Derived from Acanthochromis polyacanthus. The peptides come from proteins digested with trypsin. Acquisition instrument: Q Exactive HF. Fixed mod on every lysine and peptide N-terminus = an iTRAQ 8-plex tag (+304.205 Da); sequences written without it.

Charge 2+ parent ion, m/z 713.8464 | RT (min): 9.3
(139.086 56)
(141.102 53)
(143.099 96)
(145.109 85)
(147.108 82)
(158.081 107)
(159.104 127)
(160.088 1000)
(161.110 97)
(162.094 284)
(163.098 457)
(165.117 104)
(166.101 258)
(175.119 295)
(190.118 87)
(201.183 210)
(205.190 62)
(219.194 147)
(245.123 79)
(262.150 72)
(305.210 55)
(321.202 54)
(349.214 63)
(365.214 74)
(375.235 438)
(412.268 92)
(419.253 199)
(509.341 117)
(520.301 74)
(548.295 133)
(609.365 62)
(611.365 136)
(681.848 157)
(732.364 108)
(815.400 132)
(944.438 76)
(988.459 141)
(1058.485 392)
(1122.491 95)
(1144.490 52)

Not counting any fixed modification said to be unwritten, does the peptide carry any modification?
Yes, the peptide bears oxidation on M3.

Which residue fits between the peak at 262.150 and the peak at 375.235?
The residue mass of leucine or isoleucine (L/I) is 113.084, which matches the gap of 113.085.

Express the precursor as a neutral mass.
Neutral mass: 1425.678 Da; formula: (m/z − 1.00728) × 2.

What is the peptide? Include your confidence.
NEM[Oxidation]GGAGDLSR
Match confidence: 0.99

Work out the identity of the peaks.
175.119  y1
262.150  y2
375.235  y3
732.364  y8
419.253  b1
548.295  b2
245.123  y2-NH3
815.400  y9-CH4SO
944.438  y10-CH4SO
988.459  b8-CH4SO
520.301  a2
681.848  prec-CH4SO(2+)
305.210  intact tag

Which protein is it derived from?
Gamma-aminobutyric acid receptor subunit beta-2 (A0A3Q1GAH5), residues 503 to 513; it is shared, with other genes numbering 1.

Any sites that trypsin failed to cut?
No missed cleavages.

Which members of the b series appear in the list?
b1 and b2.

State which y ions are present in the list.
y1, y2, y3 and y8.